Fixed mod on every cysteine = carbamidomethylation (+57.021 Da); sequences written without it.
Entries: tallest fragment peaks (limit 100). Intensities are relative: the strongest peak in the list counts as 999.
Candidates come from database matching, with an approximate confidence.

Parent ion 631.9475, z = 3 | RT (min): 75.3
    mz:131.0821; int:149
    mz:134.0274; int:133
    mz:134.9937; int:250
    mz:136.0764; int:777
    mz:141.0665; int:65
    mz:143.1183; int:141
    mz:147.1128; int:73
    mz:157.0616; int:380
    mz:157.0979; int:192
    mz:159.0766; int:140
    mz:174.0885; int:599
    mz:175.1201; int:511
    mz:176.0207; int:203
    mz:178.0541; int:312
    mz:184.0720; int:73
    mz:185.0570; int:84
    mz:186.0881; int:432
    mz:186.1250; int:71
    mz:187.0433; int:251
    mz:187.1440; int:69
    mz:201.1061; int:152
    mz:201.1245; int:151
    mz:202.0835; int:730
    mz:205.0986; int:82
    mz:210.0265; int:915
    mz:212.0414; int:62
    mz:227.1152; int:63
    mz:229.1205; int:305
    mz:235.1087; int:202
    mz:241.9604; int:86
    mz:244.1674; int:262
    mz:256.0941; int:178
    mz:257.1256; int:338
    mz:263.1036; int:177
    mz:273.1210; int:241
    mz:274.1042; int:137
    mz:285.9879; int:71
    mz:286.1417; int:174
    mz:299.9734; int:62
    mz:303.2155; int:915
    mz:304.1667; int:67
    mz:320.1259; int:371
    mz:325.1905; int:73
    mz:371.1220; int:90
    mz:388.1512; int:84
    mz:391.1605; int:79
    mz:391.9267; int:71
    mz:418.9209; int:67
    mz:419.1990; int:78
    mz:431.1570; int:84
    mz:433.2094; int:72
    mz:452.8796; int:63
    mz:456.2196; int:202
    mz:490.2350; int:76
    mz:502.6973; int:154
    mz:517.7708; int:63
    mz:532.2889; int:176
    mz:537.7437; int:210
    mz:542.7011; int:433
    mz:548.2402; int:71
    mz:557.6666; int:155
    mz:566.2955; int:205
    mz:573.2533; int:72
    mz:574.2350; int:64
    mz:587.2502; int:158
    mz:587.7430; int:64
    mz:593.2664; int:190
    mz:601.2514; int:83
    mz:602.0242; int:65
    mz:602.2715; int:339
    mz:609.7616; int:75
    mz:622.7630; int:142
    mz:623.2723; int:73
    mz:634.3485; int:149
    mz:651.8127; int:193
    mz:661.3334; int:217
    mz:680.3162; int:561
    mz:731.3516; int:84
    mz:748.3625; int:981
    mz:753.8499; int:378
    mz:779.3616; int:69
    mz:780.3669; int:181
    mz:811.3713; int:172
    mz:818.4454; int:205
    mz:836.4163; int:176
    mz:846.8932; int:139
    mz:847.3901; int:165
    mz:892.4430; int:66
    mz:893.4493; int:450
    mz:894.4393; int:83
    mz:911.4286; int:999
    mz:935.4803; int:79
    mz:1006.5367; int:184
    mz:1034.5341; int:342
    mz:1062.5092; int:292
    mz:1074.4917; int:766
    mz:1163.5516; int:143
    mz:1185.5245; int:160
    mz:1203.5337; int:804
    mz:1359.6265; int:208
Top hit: NSADFGVEYYSENDKR (confidence 99%)
PTMs: none
Formula: C81H116N22O31
Monoisotopic mass: 1892.8177 Da
Precursor error: +1.6 ppm
Backbone bonds with an ion: 13 of 15
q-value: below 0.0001
Observed mass: 1892.821 Da
Assignments: {"int(SA-CO)": 131.0821, "immonium Y": 136.0764, "int(SA-H2O)": 141.0665, "int(GV)": 157.0979, "int(SA)": 159.0766, "a2": 174.0885, "y1": 175.1201, "b2-H2O": 184.0720, "b2-NH3": 185.0570, "int(VE-CO)": 201.1245, "b2": 202.0835, "int(FG)": 205.0986, "int(VE)": 229.1205, "int(DF-CO)": 235.1087, "b3-NH3": 256.0941, "int(DF)": 263.1036, "b3": 273.1210, "int(SAD)": 274.1042, "int(GVE)": 286.1417, "y2": 303.2155, "int(FGV)": 304.1667, "int(DFG)": 320.1259, "b4-NH3": 371.1220, "b4": 388.1512, "int(FGVE)": 433.2094, "y7^2": 456.2196, "y4": 532.2889, "y8^2": 537.7437, "b6-H2O": 574.2350, "y9-H2O^2": 593.2664, "y9^2": 602.2715, "y10^2": 651.8127, "y5": 661.3334, "y11^2": 680.3162, "y6": 748.3625, "y12^2": 753.8499, "y13^2": 811.3713, "y14^2": 846.8932, "y14^2 isotope": 847.3901, "y7": 911.4286, "y8": 1074.4917, "y9-H2O": 1185.5245, "y9": 1203.5337, "y11": 1359.6265}

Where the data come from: The sample was digested using trypsin. Run on Q Exactive.